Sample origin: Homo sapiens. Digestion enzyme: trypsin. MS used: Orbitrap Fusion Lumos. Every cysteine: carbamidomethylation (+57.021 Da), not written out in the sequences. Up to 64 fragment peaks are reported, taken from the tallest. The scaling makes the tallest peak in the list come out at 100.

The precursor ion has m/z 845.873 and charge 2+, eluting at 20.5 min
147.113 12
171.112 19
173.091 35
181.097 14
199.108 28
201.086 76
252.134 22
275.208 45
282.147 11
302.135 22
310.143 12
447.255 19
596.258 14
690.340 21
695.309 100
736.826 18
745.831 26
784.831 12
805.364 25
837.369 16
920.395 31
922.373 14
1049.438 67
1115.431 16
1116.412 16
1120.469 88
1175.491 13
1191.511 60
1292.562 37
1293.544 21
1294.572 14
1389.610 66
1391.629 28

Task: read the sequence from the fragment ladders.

The precursor's neutral mass is 1689.731 Da, given m/z 845.873 and charge 2+.

y series, C-terminal end first, starting from the mass of water plus a proton (19.018):
y1 147.113: +128.095 = K
y2 275.208: +128.095 = K
y4 447.255: +172.047 = possibly D + G
y6 690.340: +243.085 = possibly D + Q, or E + N, or G + W
y7 805.364: +115.024 = D
y8 920.395: +115.031 = D
y9 1049.438: +129.043 = E
y10 1120.469: +71.031 = A
y11 1191.511: +71.042 = A
y12 1292.562: +101.051 = T
y13 1389.610: +97.048 = P
Remaining mass between the last y ion and MH+: 301.13 = a stretch of undetermined residues

b fragments, read from the N-terminus, starting with one proton (1.007):
b2 201.086: +200.079 = possibly A + E
b3 302.135: +101.049 = T

Result: (200.079 Da)TPTAAEDD(243.085 Da)(172.047 Da)KK, incomplete where a mass is shown.

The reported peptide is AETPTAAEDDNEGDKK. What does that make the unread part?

200.079 Da is AE, whose residues add up to 200.080.
243.085 Da is NE, whose residues add up to 243.086.
172.047 Da is GD, whose residues add up to 172.048.
Its calculated mass is 1689.733 Da, and the precursor gives 1689.731.

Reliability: 99%
Peak labels:
695.31: y13++
1120.47: y10
201.09: b2
1049.44: y9
1389.61: y13
1191.51: y11
275.21: y2
1292.56: y12
173.09: a2
920.40: y8
199.11: int TP
745.83: y14++
805.36: y7
302.14: b3
690.34: y6
447.26: y4
171.11: int TP-CO
736.83: y14-H2O++
181.10: int TP-H2O
596.26: y11++
147.11: y1